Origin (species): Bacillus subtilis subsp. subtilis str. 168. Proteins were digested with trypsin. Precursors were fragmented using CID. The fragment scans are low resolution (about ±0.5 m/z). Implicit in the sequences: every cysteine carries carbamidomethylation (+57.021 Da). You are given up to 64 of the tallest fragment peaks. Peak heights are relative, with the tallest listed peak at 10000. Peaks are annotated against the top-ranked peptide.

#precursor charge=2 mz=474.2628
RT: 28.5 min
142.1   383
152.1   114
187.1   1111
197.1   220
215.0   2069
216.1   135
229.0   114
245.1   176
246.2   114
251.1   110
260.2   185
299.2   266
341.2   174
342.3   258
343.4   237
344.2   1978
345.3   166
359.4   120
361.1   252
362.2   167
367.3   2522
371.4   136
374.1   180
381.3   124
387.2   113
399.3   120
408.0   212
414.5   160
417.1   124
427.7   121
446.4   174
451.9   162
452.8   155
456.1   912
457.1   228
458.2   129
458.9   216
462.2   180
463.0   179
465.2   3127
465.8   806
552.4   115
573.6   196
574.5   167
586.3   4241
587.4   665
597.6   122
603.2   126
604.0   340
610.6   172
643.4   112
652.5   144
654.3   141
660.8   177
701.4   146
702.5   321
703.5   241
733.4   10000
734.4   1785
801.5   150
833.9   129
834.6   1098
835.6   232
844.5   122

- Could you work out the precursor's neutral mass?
  946.511 Da; that is (m/z − 1.00728) times 2.

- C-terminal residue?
  Lysine, written K.

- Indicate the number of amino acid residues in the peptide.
  Residue count: 9.

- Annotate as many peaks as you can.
  a2+ 187.1
b2-H2O+ 197.1
b2+ 215.0
y3-H2O+ 299.2
b3-H2O+ 344.2
y7++ 367.3
precursor-H2O++ 465.2
y6+ 586.3
y6+ M+1 587.4
b7+ 702.5
y7+ 733.4
y7+ M+1 734.4
y8+ 834.6
y8+ M+1 835.6

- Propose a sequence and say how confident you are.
  ITFPDGAVK, 99%

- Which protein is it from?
  Threonine--tRNA ligase 1 (thrS, P18255), residues 7 to 15.

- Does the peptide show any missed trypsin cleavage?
  The peptide contains none.

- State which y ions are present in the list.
  y6, y7 and y8.